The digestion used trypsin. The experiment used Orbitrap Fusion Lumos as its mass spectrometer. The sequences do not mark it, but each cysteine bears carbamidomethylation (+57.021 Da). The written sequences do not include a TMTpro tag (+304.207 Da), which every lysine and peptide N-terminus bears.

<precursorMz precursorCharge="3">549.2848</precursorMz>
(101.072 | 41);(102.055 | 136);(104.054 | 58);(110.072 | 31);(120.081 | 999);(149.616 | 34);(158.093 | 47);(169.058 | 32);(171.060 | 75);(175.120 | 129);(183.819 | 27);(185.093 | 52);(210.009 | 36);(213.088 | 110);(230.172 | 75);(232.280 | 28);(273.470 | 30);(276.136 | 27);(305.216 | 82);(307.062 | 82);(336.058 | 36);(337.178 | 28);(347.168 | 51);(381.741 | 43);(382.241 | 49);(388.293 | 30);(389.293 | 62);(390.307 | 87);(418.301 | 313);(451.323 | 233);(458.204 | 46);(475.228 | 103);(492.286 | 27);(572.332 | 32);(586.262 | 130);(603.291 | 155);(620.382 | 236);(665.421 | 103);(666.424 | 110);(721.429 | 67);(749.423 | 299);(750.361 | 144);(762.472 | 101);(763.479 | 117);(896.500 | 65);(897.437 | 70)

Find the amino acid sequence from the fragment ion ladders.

Neutral precursor mass: 1644.833 Da, from m/z 549.2848 at charge 3+.

y series, C-terminal end first, starting from the mass of water plus a proton (19.018):
y1 175.120: +156.102 = R
y3 347.168: +172.048 = perhaps D + G (order unknown)
y4 475.228: +128.060 = Q
y5 603.291: +128.063 = Q
y6 750.361: +147.070 = F
y7 897.437: +147.076 = F
MH+ exceeds the last y ion by 748.40, corresponding to an unassigned stretch

b series (read from the N-terminus; start 1.007, a proton):
b1 418.301: +417.294 = L/I with the terminal +304.21
b3 620.382: +202.081 = perhaps A + M, or T + T (order unknown)
b4 749.423: +129.041 = E
b5 896.500: +147.077 = F

These steps get as far as L{202.081}EFFQQ{172.048}R, leaving the gaps open. Leu and Ile weigh the same, so both are written L.

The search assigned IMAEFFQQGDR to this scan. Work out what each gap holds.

The gap of 202.081 is MA, calculated 202.078.
The gap of 172.048 is GD, calculated 172.048.
Whole peptide: calculated 1644.825 Da, measured 1644.833.

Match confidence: almost certain
Explained peaks:
101.072 → imm Q
102.055 → imm E
104.054 → imm M
120.081 → imm F
158.093 → y1-NH3
175.120 → y1
276.136 → internal FQ
305.216 → intact tag
347.168 → y3
390.307 → a1
418.301 → b1
458.204 → y4-NH3
475.228 → y4
586.262 → y5-NH3
603.291 → y5
620.382 → b3
721.429 → a4
749.423 → b4
750.361 → y6
896.500 → b5
897.437 → y7